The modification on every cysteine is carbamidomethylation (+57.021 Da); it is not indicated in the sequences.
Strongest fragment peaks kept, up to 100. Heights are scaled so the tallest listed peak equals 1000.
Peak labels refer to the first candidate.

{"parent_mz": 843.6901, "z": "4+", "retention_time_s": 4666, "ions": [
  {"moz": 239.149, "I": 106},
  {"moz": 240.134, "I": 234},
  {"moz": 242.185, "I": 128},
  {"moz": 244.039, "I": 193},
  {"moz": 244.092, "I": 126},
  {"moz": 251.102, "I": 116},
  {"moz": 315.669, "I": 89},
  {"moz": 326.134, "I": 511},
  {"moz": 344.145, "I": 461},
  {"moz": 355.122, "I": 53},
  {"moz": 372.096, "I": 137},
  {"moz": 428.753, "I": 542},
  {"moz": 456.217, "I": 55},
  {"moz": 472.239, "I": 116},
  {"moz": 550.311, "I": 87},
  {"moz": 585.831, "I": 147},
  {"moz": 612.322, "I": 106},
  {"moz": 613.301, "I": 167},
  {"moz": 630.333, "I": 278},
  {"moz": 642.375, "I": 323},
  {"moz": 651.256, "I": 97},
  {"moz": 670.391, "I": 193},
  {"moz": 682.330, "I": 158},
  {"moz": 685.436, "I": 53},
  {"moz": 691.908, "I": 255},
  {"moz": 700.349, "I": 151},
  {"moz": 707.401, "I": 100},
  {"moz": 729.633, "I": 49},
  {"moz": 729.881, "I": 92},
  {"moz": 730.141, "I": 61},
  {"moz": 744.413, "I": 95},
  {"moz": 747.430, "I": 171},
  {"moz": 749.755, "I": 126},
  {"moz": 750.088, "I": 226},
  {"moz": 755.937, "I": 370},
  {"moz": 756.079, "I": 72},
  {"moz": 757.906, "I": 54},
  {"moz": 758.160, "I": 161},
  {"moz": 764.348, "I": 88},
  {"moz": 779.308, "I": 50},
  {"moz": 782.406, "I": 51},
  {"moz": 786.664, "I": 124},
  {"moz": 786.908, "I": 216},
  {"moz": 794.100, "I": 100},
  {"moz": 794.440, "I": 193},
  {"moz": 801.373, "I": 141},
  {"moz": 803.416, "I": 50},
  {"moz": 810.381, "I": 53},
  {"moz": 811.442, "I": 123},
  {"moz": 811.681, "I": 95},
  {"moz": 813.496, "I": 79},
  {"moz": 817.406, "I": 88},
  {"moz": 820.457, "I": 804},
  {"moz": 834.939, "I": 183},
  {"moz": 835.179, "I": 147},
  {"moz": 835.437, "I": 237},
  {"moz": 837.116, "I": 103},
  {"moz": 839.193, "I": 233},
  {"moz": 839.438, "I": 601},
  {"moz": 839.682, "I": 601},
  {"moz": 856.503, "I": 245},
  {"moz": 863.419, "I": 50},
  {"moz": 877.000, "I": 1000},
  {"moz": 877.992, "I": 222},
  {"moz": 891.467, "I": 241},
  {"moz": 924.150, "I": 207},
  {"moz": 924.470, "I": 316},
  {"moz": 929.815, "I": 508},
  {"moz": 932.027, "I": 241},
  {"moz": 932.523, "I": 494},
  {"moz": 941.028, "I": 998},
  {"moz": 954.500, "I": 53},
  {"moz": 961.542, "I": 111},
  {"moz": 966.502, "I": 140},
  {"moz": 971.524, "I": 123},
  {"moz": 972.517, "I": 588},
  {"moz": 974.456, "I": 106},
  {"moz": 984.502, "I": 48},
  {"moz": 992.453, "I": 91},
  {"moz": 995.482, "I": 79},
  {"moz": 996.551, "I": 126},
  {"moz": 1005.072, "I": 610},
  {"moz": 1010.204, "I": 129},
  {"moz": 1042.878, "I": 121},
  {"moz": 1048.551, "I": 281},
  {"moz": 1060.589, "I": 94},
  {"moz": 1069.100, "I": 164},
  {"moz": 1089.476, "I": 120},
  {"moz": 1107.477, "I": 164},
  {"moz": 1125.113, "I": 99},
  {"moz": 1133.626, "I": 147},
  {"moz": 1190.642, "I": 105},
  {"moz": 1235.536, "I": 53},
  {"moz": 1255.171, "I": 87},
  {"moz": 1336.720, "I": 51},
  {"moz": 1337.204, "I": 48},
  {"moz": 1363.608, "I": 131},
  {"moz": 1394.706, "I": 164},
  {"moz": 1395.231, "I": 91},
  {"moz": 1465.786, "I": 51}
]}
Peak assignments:
* 242.185 = int LK
* 244.092 = int DQ
* 315.669 = y5^2
* 326.134 = b3-H2O
* 344.145 = b3
* 428.753 = y7^2
* 456.217 = int PSRD
* 472.239 = int DLKD
* 550.311 = y9^2
* 585.831 = y10^2
* 612.322 = y5-H2O
* 613.301 = y5-NH3
* 630.333 = y5
* 642.375 = y11^2
* 670.391 = y17^3
* 682.330 = b6-H2O
* 691.908 = y12^2
* 700.349 = b6
* 747.430 = y13-NH3^2
* 755.937 = y13^2
* 757.906 = y25^4
* 758.160 = y25^4 13C
* 786.664 = y26^4
* 786.908 = y26^4 13C
* 794.100 = y20^3
* 794.440 = y20^3 13C
* 801.373 = b13-H2O^2
* 810.381 = b13^2
* 811.442 = y14-H2O^2
* 820.457 = y14^2
* 837.116 = y21^3
* 839.193 = parent-H2O^4
* 839.438 = parent-H2O^4 13C
* 839.682 = parent-H2O^4 13C2
* 856.503 = y7
* 863.419 = b7
* 877.000 = y15^2
* 891.467 = y22^3
* 929.815 = y23^3
* 932.027 = y16-H2O^2
* 932.523 = y16-NH3^2
* 941.028 = y16^2
* 954.500 = y8-NH3
* 971.524 = y8
* 972.517 = y24^3
* 974.456 = b8-H2O
* 992.453 = b8
* 995.482 = b16^2
* 996.551 = y17-NH3^2
* 1005.072 = y17^2
* 1010.204 = y25^3
* 1048.551 = y26^3
* 1060.589 = y18-NH3^2
* 1069.100 = y18^2
* 1089.476 = b9-H2O
* 1107.477 = b9
* 1190.642 = y20^2
* 1235.536 = b10
* 1255.171 = y21^2
* 1336.720 = y22^2
* 1363.608 = b11
Suggested sequence: EVDLKDYEDQQKQLEQVIAKDLLPSRDR
ID confidence: 99%
Modified residues: none; Precursor mass error: -1.6 ppm; Matched intensity: 76%; Protein: Fibrinogen alpha chain (FGA, P02671); Position in protein: 191-218; Taxon: Homo sapiens; Measured neutral mass: 3370.731 Da

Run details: Species sampled: Homo sapiens. Sample conditions: clinical group: rheumatoid arthritis; material: CD14+ monocytes; method: LC-MS/MS Q Exactive. Digestion was done with trypsin. The peptide ions were fragmented by HCD.